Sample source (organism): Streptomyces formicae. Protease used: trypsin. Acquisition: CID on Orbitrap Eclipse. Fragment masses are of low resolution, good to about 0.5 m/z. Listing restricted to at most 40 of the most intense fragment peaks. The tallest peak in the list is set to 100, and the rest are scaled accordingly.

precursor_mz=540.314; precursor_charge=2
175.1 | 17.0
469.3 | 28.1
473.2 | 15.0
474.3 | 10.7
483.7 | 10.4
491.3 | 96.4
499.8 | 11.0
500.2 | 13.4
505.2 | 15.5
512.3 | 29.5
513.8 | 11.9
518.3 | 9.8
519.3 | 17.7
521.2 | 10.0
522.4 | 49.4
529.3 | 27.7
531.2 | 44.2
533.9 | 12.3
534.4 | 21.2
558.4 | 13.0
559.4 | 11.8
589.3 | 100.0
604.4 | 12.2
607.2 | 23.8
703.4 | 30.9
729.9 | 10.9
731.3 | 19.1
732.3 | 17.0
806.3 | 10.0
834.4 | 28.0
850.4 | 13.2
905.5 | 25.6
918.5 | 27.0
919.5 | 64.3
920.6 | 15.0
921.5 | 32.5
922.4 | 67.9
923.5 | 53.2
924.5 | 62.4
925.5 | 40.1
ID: [+304.2071]-ADIVMAR
Estimated confidence: 99%
Other possibilities: nothing close
PTMs: a TMTpro tag on the N-terminus; Formula: C40[13C]7H83N11[15N]2O13S; Cleavages seen: 5 of 6; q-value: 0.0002; Measured neutral mass: 1078.613 Da
Explained peaks: 175.1 is y1 | 473.2 is b2-H2O | 491.3 is b2 | 531.2 is p-H2O(2+) | 589.3 is y5 | 604.4 is b3 | 703.4 is b4 | 834.4 is b5 | 905.5 is b6